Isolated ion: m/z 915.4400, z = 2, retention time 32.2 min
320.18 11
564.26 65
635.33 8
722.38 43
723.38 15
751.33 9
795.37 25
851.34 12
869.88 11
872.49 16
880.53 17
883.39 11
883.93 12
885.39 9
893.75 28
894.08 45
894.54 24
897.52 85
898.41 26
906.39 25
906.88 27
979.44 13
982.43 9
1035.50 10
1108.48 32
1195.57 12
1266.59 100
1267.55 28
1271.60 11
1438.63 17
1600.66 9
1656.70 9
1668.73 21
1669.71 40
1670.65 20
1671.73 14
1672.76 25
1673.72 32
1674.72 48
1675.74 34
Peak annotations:
722.38 y6
851.34 y7
1035.50 y9
1195.57 y10
1266.59 y11
1438.63 y13
564.26 b3
635.33 b4
795.37 b5
979.44 b7
1108.48 b8
1271.60 b9
880.53 a6
906.39 prec-H2O^2
723.38 y6 13C
1267.55 y11 13C
Match: (+304.21)-SGDAC(+57.02)IAEYQQAGR (99%)
Calculated mass: 1828.8699 Da
Source protein: Bifunctional ligase/repressor BirA (birA, P06709)
Protein's organism: Escherichia coli
Residues whose order the peaks leave open: G2-D3, I6-A7, Q10-R14

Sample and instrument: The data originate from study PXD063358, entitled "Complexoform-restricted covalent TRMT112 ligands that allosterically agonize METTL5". The material is from Homo sapiens. Chemical proteomic (activity-based protein profiling) study of bicyclopyrrolidine acrylamide stereoprobes to find proteins they engage stereoselectively in human cancer cells, leading to a TRMT112 ligand that acts only in the METTL5 complex. These runs are fractions of one TMT multiplex from protein-directed ABPP in Ramos cells pretreated with non-alkyne competitors or DMSO and then with stereomatched alkyne probes. The sample: strain: Ramos; material: cells; extract: streptavidin enrichment of probe-labelled proteins (protein-directed ABPP); method: TMT multiplex, MS3, Orbitrap; multiplexed conditions: DMSO or competitors FWG-1A, FWG-1B, FWG-2A, FWG-2B (50 µM, 3 h) followed by alkyne probes FWG-3A, FWG-3B, FWG-4A, FWG-4B (10 µM, 1 h); fraction: 04. Cleaved with trypsin. Ion dissociation was performed by CID. Low-resolution MS/MS; allow 0.5 m/z on fragment masses.